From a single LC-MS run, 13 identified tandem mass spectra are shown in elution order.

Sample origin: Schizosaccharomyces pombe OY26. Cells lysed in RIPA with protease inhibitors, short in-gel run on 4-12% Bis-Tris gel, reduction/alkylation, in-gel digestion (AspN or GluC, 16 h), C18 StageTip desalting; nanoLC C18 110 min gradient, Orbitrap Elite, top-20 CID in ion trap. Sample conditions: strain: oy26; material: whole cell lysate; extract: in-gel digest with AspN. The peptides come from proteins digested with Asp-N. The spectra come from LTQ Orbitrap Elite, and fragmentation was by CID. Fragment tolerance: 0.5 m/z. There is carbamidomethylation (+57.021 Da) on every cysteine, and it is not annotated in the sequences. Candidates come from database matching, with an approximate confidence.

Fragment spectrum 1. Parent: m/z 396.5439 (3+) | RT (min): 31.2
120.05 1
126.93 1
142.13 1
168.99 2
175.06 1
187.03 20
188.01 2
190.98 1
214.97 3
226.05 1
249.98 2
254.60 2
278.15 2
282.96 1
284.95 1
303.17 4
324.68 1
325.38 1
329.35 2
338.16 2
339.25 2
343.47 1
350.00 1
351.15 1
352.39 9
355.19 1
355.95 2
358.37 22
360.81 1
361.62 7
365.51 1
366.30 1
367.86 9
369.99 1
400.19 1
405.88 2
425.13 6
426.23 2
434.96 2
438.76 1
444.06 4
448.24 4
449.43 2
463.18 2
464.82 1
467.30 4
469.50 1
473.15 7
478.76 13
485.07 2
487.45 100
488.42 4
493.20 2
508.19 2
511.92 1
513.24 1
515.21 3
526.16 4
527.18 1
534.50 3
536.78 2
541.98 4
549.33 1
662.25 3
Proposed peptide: DVYRKTYRS
Confidence: near certain
Peak identities:
187.03	a2
214.97	b2
352.39	y8-H2O+++
358.37	y8+++
405.88	y6++
425.13	y3
426.23	y3 isotope
487.45	y7++
526.16	y4
527.18	y4 isotope
662.25	b5

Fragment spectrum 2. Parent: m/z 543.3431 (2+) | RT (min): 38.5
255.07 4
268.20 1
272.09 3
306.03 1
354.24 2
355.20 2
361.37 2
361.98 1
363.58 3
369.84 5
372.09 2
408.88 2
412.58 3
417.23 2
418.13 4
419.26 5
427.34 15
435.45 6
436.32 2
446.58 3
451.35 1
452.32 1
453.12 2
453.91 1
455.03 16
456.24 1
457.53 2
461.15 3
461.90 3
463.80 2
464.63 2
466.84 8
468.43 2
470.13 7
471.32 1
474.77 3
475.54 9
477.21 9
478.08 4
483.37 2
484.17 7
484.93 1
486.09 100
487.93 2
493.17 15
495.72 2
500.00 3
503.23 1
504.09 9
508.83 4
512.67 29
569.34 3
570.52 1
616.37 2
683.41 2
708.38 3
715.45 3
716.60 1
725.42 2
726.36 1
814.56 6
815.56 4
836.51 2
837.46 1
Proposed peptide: DRVVVRKLT
Confidence: near certain
Peak identities:
255.07	b2-NH3
272.09	b2
361.37	y3
427.34	b7++
470.13	b4
471.32	b4 isotope
486.09	y8++
569.34	b5
570.52	b5 isotope
708.38	b6-NH3
715.45	y6
716.60	y6 isotope
725.42	b6
726.36	b6 isotope
814.56	y7
815.56	y7 isotope
836.51	b7-NH3
837.46	b7-NH3 isotope

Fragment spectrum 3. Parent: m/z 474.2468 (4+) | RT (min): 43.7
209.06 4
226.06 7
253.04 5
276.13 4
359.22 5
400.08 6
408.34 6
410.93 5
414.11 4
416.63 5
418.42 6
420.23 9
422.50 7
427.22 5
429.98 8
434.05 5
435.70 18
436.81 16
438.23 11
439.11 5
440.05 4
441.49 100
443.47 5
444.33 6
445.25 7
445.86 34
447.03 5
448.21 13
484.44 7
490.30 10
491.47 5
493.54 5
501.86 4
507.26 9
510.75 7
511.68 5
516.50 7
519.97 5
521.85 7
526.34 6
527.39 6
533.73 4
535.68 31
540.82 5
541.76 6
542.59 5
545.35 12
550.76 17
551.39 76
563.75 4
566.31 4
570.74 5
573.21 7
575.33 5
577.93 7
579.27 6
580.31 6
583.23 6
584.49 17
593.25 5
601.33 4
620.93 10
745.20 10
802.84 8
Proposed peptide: DKAEESRVKGNELFKSG
Confidence: near certain
Peak identities:
420.23	y4-H2O
438.23	y4
441.49	y12+++
444.33	b4
490.30	y9++
535.68	b14+++
550.76	b10++
551.39	y5
573.21	b5

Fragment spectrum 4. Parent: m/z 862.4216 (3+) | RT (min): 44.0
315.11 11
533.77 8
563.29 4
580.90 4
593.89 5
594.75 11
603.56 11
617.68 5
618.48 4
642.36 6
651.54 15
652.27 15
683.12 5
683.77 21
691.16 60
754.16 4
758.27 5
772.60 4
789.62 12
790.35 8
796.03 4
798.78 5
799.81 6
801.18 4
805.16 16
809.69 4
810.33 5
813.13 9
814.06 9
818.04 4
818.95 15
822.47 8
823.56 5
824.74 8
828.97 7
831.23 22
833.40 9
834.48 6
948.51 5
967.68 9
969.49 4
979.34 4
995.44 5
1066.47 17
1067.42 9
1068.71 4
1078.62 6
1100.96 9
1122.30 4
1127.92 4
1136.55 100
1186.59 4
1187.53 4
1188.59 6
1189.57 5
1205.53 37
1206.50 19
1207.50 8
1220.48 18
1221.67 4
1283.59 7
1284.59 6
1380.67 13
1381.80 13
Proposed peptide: DAEKHAPEQQAPPPQQPAHAAAPAQ
Confidence: very likely
Peak identities:
315.11	y3
563.29	b5-H2O
593.89	y12++
603.56	b11++
642.36	y13++
651.54	b12++
652.27	b6
691.16	y14++
813.13	b15++
814.06	b24+++
833.40	y9
834.48	y9 isotope
967.68	y19++
1100.96	b21++
1186.59	y12
1187.53	b11-H2O
1188.59	b11-NH3
1189.57	b11-NH3 isotope
1205.53	b11
1206.50	b11 isotope
1220.48	b24++
1283.59	y13
1380.67	y14
1381.80	y14 isotope

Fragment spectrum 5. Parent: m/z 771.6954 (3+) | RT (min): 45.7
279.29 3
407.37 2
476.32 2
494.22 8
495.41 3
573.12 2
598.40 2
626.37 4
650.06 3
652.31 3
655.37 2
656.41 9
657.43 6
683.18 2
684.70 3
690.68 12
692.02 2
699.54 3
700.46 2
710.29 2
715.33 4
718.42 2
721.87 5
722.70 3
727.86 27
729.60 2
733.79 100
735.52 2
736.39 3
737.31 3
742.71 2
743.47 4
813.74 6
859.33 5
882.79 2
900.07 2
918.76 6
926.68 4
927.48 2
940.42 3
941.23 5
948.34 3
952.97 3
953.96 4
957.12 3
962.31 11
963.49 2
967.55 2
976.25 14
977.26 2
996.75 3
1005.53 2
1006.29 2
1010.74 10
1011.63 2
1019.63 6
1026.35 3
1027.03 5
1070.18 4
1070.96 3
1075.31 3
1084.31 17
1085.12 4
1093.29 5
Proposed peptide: DERNHILYSNRSACYASEK
Confidence: near certain
Peak identities:
652.31	b5
690.68	y17+++ or b11-H2O++
718.42	y12++
733.79	y18+++
743.47	b12++
900.07	y15++
957.12	y16++
976.25	b16++
1010.74	b17-H2O++
1019.63	b17++
1084.31	b18++

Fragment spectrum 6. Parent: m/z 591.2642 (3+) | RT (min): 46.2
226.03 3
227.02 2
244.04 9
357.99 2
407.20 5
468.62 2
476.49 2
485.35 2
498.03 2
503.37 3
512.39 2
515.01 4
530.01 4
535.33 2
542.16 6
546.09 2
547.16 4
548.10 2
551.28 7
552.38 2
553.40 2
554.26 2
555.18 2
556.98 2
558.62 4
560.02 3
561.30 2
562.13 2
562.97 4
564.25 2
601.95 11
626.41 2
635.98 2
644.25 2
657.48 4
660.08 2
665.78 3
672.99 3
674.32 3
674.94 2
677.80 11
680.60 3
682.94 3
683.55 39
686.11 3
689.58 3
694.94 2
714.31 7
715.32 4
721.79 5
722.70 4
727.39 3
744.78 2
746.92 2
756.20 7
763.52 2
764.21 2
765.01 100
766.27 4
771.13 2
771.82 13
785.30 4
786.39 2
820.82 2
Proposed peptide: DQYYSRSSAYTESSK
Confidence: near certain
Peak identities:
244.04	b2
407.20	b3
551.28	y5
552.38	y5 isotope
601.95	y11++
683.55	y12++
714.31	y6
715.32	y6 isotope
765.01	y13++

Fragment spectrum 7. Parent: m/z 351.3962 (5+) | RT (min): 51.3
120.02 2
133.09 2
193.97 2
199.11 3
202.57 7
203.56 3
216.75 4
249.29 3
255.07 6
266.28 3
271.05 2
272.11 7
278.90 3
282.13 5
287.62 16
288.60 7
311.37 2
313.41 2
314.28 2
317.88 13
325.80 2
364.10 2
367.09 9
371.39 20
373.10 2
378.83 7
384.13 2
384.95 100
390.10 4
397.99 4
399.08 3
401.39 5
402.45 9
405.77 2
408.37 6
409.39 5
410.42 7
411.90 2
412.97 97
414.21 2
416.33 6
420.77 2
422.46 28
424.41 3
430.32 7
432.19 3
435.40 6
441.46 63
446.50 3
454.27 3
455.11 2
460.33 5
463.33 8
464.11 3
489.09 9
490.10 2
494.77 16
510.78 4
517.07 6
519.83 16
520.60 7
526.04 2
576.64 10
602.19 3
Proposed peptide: DRCGLLLERHAKIAT
Confidence: near certain
Peak identities:
120.02	y1
272.11	b2
384.95	y10+++
422.46	y11+++
441.46	y12+++ or b11+++
489.09	b4
490.10	b4 isotope
494.77	y13+++
519.83	y9++
576.64	y10++
602.19	b5

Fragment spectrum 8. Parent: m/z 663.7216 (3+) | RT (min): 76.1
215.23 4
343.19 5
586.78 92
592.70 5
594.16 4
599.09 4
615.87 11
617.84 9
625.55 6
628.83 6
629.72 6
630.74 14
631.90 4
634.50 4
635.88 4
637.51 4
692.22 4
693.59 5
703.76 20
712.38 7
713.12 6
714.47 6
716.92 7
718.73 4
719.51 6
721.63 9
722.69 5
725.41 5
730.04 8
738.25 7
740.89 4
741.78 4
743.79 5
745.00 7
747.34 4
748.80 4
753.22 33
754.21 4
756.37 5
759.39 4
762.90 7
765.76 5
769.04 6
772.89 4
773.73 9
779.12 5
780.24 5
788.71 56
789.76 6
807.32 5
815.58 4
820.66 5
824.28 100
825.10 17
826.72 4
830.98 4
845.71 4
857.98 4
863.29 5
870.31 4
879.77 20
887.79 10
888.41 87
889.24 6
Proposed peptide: DVQAAVTTIKAKRTIQFV
Confidence: very likely
Peak identities:
215.23	b2
343.19	b3
703.76	y12++
753.22	y13++
788.71	y14++
824.28	y15++
888.41	y16++

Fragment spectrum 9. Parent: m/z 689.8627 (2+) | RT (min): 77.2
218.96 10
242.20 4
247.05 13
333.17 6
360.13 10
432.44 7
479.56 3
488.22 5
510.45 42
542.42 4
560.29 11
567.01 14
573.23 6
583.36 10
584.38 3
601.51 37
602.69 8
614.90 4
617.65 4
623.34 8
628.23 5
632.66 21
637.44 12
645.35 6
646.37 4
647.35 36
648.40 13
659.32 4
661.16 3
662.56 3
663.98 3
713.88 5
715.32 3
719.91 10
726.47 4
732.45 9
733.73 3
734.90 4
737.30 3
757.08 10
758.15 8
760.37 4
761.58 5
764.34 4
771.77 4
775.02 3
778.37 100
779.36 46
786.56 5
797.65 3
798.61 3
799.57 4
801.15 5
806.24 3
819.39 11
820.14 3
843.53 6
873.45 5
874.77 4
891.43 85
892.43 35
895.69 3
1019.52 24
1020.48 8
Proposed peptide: DMIKIMSQVRAS
Confidence: near certain
Peak identities:
218.96	a2
247.05	b2
333.17	y3
360.13	b3
488.22	b4
510.45	y9++
560.29	y5
567.01	y10++
573.23	a5
583.36	b5-H2O
601.51	b5
602.69	b5 isotope
623.34	y11-H2O++
632.66	y11++
637.44	b11++
647.35	y6
648.40	y6 isotope
715.32	b6-NH3
732.45	b6
760.37	y7-H2O
778.37	y7
779.36	y7 isotope
819.39	b7
873.45	y8-H2O
891.43	y8
892.43	y8 isotope
1019.52	y9
1020.48	y9 isotope

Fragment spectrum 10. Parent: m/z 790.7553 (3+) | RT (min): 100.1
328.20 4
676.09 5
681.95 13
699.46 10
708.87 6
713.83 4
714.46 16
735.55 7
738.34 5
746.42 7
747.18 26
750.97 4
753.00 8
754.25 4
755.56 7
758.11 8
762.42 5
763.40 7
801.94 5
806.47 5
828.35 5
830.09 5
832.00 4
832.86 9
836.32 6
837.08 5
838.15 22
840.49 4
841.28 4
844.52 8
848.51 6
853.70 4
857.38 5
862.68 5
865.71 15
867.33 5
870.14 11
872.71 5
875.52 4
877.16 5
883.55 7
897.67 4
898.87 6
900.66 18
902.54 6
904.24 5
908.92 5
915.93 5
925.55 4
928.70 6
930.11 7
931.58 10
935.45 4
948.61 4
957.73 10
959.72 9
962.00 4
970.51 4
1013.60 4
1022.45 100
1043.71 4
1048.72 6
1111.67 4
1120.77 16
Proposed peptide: DTLSQRTVEIQSEIAKNEPVL
Confidence: very likely
Peak identities:
328.20	y3
681.95	b18+++
699.46	y6
714.46	b19+++
747.18	b20+++
900.66	b16++
957.73	b17++
1022.45	b18++

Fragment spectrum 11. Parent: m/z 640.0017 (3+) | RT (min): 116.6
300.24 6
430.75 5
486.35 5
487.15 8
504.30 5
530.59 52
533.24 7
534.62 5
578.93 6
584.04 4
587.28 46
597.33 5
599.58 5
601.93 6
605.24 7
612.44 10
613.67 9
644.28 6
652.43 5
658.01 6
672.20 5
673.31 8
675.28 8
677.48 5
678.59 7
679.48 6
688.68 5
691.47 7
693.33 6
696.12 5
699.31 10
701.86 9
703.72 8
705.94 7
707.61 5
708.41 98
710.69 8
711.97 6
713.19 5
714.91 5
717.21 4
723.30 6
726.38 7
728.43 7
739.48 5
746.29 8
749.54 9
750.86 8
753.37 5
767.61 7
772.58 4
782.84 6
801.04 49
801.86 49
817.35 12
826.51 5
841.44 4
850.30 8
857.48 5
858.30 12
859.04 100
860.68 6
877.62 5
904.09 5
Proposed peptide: DSDWELISLRNELSKL
Confidence: very likely
Peak identities:
487.15	y8++
530.59	y9++ or b9++
587.28	y10++
699.31	y12-NH3++ or y12-H2O++
708.41	y12++
746.29	b6
801.04	y13++
858.30	y14++

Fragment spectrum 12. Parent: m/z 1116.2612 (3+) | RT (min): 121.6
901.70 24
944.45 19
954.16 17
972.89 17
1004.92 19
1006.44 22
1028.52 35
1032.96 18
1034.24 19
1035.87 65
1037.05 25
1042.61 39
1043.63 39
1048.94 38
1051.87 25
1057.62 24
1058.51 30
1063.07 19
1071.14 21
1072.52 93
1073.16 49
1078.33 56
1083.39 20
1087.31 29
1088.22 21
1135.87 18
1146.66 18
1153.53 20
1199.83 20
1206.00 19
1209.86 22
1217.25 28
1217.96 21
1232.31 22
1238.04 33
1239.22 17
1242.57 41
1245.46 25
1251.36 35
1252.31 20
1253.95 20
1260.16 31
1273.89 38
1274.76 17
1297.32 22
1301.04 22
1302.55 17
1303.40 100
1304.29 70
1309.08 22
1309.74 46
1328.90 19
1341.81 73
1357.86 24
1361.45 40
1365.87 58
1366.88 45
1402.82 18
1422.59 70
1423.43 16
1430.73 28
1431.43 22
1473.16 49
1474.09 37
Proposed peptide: DQINPEIKRWFAFAVEKCAELAILTKAAN
Confidence: very likely
Peak identities:
1034.24	y19++
1217.25	b20++
1273.89	b21++
1309.08	b22++
1365.87	b23++
1402.82	y13
1422.59	b24++
1473.16	b25++

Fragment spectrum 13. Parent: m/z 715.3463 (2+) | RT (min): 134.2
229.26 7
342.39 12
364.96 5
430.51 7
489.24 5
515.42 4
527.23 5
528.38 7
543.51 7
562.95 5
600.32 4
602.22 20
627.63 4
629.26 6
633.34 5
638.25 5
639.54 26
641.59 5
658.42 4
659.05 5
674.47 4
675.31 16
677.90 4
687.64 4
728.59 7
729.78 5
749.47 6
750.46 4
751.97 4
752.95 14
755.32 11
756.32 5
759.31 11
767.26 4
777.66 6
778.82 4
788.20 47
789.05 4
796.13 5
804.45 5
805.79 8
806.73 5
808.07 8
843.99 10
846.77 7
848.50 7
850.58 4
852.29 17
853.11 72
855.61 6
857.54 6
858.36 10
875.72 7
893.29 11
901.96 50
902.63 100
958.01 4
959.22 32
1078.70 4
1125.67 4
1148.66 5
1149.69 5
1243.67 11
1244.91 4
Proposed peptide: DDNPLAEFVELPA
Confidence: very likely
Peak identities:
527.23	a5
528.38	y5
675.31	y6
755.32	b7
756.32	b7 isotope
804.45	y7
857.54	y8-H2O
902.63	b8
1243.67	b11